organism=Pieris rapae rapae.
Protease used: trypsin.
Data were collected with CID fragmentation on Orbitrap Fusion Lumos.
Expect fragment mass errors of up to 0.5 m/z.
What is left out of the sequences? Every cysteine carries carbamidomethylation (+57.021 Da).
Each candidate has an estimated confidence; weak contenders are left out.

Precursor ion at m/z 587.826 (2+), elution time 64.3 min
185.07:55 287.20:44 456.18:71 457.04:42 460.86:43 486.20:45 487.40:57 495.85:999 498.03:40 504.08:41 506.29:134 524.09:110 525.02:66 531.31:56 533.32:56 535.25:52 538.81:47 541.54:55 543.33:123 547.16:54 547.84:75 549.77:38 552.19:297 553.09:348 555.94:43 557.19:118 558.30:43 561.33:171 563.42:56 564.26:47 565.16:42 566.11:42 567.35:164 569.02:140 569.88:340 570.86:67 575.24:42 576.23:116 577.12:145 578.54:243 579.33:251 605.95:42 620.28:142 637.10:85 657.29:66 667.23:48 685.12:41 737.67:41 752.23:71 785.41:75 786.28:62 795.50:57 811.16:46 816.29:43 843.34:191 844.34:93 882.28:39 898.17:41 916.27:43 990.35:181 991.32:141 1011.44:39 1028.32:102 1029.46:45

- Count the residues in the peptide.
  11 amino acid residues.

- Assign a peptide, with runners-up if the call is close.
  LAFGENSPVLK (almost certain)

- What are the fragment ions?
  185.07 is b2, 456.18 is y4, 495.85 is y9^2, 543.33 is y5, 578.54 is prec-H2O^2, 657.29 is y6, 816.29 is b8, 843.34 is y8, 844.34 is y8 iso1, 990.35 is y9, 991.32 is y9 iso1, 1011.44 is b10-NH3, 1028.32 is b10, 1029.46 is b10 iso1

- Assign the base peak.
  m/z 495.85 is due to y9^2, that is, the last 9 residues (FGENSPVLK), charge 2+.

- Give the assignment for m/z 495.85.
  Assignment for m/z 495.85: y9^2, i.e. the last 9 residues (FGENSPVLK), charge 2+.